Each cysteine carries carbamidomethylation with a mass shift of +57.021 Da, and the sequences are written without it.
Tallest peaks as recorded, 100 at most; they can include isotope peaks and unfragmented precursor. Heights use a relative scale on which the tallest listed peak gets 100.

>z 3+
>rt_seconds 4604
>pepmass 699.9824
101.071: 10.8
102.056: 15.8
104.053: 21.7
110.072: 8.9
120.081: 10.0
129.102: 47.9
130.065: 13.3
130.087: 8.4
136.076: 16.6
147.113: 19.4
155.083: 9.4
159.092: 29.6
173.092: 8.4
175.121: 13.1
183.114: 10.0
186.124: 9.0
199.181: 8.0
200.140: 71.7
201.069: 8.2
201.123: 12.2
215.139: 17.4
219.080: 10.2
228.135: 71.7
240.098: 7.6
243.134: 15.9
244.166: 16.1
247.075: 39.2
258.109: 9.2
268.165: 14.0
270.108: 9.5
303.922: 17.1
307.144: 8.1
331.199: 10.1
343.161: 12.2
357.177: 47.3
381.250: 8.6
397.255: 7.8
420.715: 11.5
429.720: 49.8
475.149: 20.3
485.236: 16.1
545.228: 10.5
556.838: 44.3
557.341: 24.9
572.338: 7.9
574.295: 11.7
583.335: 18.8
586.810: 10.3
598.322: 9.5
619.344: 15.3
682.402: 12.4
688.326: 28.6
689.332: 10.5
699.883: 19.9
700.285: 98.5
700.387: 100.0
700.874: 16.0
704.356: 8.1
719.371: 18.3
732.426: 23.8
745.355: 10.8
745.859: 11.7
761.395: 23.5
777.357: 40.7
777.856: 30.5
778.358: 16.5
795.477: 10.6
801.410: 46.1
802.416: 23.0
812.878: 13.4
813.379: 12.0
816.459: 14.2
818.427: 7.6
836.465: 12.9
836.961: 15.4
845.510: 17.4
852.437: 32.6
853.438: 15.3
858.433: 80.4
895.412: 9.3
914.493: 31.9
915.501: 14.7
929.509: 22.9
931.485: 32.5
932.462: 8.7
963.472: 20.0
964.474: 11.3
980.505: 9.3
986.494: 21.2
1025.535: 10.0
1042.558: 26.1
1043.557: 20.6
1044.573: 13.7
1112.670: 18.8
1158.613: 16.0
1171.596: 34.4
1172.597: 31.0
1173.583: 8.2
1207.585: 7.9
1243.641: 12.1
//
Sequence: MDINAPDM(+15.99)DVQGPDWHLK (confidence 99%)
PTMs: oxidation on M8 | Theoretical neutral mass: 2096.9296 Da | Species: Mus musculus
Ion assignments:
| m/z | ion |
|---|---|
| 129.10 | y1-18 |
| 777.36 | y13^2 |
| 247.08 | b2 |
| 852.44 | y7 |
| 777.86 | y13^2+i |
| 159.09 | Imm-W |
| 104.05 | Imm-M |
| 963.47 | y8-17 |
| 147.11 | y1 |
| 583.34 | y4 |
| 778.36 | y13^2+2i |
| 853.44 | y7+i |
| 812.88 | y14^2 |
| 813.38 | y14^2+i |
| 745.86 | y13-64^2+i |
| 964.47 | y8-17+i |
| 101.07 | Imm-Q |
| 745.36 | y13-64^2 |
| 219.08 | a2 |
| 980.51 | y8 |
| 110.07 | Imm-H |
| 130.09 | y1-17 |
| 397.26 | y3 |
Apparently also in the isolation window: NLEQILNGGESPK, 2+, precursor 699.86. Ions: b2 228.14, y2 244.17, y3 331.20, b3 357.18, b4 485.24, b5 598.32, y7 688.33, y8 801.41, y9 914.49, y10 1042.56, y11 1171.60

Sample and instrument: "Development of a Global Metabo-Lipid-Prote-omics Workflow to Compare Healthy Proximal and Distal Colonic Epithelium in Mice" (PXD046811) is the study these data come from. The biological source of the sample is Mus musculus. Sample details: genotype: wild type; health: healthy. Protein digestion was performed with trypsin. Spectra from Q Exactive HF-X, fragmentation method HCD.